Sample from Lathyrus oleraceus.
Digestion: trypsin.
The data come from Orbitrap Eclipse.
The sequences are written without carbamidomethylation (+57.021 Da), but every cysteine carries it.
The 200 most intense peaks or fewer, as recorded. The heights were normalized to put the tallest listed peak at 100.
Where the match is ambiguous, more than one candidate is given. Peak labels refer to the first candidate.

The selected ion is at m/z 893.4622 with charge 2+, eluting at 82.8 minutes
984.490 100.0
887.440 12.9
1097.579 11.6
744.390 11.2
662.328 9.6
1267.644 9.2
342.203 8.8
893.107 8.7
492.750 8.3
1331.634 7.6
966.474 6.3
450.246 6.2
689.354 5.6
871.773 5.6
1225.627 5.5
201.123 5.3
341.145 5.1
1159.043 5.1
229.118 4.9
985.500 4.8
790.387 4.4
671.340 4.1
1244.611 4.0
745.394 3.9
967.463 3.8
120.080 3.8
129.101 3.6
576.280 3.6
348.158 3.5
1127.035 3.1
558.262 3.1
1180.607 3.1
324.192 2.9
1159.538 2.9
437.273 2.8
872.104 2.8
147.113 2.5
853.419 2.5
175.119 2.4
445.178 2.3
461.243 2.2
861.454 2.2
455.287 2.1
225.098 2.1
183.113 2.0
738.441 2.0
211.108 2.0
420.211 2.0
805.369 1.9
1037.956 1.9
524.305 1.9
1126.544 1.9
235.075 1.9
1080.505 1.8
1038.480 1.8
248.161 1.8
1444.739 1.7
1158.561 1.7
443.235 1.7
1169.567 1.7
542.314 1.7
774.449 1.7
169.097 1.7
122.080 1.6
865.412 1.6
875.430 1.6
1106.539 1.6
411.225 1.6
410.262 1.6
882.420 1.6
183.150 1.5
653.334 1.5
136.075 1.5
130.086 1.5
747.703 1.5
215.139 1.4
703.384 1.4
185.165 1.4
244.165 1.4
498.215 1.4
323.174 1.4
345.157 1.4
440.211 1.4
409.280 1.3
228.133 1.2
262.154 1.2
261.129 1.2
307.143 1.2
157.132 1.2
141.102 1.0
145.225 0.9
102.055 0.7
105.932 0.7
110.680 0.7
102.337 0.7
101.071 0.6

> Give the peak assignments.
ion	m/z
imm(Q)	101.071
a1	102.055
imm(F)	120.080
int. AP-CO	141.102
int. AP	169.097
y1	175.119
a2	201.123
b2-H2O	211.108
b2	229.118
int. SM[Oxidation]	235.075
int. M[Oxidation]L	261.129
int. PPGA	323.174
b3-H2O	324.192
int. PDQ	341.145
b3	342.203
int. LSM[Oxidation]	348.158
b4-H2O	437.273
y3	450.246
b4	455.287
int. LLSM[Oxidation]	461.243
y9^2	492.750
b5-H2O	524.305
b5	542.314
y5	662.328
b6-H2O	671.340
b6	689.354
b7-CH4SO	738.441
y7	790.387
y8	887.440
y9-H2O	966.474
y9-NH3	967.463
y9	984.490
y9+i	985.500
y10	1097.579
y11-CH4SO	1180.607
y11	1244.611
y12-CH4SO	1267.644
y12	1331.634
y13	1444.739

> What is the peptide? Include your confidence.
{"EVLLSM[Oxidation]LPPGAPDQFR": "99%"}